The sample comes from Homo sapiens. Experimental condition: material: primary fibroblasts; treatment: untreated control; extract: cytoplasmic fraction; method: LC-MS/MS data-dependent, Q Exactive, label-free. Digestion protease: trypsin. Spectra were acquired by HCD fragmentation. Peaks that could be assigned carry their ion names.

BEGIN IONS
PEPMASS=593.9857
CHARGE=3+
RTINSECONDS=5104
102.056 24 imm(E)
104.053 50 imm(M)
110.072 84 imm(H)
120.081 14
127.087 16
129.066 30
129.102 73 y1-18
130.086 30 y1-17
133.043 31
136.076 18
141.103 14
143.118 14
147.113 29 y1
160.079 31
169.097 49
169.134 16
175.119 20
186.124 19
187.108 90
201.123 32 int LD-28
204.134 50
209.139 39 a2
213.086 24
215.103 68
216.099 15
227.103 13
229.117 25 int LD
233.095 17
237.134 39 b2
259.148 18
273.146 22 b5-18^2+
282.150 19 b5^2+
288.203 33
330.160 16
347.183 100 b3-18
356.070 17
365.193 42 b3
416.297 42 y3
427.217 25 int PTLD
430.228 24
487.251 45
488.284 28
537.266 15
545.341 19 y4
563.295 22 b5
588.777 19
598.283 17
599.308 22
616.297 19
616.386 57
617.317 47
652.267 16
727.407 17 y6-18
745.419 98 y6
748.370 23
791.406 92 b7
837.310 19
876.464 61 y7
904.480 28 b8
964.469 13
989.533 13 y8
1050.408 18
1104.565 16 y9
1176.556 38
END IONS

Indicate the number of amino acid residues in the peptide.
The peptide is 15 residues long.

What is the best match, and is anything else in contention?
HVQPTLDLMEAELRK (99%)

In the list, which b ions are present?
b2, b3, b5, b7 and b8.

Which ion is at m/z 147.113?
The ion y1 gives the peak at m/z 147.113; it corresponds to the last residue (K), charge 1+.

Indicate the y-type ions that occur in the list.
y1, y3, y4, y6, y7, y8 and y9.

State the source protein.
Chondroitin sulfate proteoglycan 4 (CSPG4, Q6UVK1), residues 451 to 465.